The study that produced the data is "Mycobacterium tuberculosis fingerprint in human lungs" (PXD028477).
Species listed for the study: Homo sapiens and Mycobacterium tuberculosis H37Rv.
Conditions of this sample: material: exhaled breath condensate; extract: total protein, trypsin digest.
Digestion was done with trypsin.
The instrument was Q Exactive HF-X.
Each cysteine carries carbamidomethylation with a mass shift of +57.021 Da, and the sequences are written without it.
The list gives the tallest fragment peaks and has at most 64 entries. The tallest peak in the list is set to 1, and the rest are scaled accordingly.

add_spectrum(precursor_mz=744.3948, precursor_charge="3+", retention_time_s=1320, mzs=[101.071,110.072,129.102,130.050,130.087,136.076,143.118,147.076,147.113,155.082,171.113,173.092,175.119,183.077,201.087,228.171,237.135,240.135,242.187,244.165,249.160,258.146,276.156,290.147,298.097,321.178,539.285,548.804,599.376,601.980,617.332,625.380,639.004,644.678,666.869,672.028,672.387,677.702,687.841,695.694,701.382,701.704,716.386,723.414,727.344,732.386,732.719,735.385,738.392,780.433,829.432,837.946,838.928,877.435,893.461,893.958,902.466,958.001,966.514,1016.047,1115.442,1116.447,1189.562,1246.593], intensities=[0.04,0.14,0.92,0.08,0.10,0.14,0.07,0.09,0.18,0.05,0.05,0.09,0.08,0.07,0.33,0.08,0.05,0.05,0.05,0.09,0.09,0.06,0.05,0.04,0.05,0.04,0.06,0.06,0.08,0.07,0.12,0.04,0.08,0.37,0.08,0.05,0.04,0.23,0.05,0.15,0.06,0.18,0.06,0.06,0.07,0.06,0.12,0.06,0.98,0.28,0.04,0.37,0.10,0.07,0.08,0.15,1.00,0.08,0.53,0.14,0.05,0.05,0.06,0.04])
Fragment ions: immonium Q at 101.071, immonium H at 110.072, y1-H2O at 129.102, y1-NH3 at 130.087, int. AV-CO at 143.118, y1 at 147.113, int. AV at 171.113, a2 at 173.092, b2-H2O at 183.077, b2 at 201.087, int. VK at 228.171, int. VH at 237.135, int. KE-H2O at 240.135, y2 at 244.165, int. KE at 258.146, b5-H2O at 539.285, y8++ at 548.804, y9++ at 617.332, y5 at 625.380, y15+++ at 644.678, y10++ at 666.869, y16+++ at 677.702, y17+++ at 701.382, y11++ at 723.414, parent-H2O+++ at 738.392, y12++ at 780.433, y13-NH3++ at 829.432, y13++ at 837.946, y14-H2O++ at 893.461, y14-NH3++ at 893.958, y14++ at 902.466, y15-NH3++ at 958.001, y15++ at 966.514, y16++ at 1016.047
Peptide call: EAVKEDNLVHWERPQRPK
Posterior probability: 0.99
Modifications: none
Theoretical neutral mass: 2230.1607 Da
Error: +0.8 ppm
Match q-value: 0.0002
Protein's organism: Homo sapiens